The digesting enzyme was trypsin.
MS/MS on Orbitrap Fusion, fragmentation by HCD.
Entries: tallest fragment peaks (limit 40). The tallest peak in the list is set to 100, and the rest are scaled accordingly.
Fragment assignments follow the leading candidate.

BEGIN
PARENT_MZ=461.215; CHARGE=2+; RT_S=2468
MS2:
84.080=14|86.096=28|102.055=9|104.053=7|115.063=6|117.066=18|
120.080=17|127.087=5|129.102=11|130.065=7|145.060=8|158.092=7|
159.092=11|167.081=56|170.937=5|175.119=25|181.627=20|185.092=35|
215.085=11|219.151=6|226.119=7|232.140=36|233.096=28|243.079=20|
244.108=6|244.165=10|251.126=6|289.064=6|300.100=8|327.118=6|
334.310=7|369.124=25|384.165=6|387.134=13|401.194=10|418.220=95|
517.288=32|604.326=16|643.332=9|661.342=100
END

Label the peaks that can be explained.
175.119: y1, 232.140: y2, 418.220: y3, 517.288: y4, 604.326: y5, 661.342: y6, 158.092: y1-NH3, 401.194: y3-NH3, 643.332: y6-H2O, 243.079: b2-H2O, 300.100: b3-H2O, 387.134: b4-H2O, 102.055: a1, 233.096: a2, 117.066: GS-CO internal, 145.060: GS internal, 244.108: WG internal, 104.053: imm M, 159.092: imm W

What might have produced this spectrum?
EMGSVWGR
Posterior probability: 99%

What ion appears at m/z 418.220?
m/z 418.220 is y3: the last 3 residues (WGR), charge 1+.

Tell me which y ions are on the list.
y1, y2, y3, y4, y5 and y6.

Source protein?
Dihydrolipoyl dehydrogenase 1, mitochondrial (LPD1, Q9M5K3), residues 228 to 235 (shared; other genes: 3).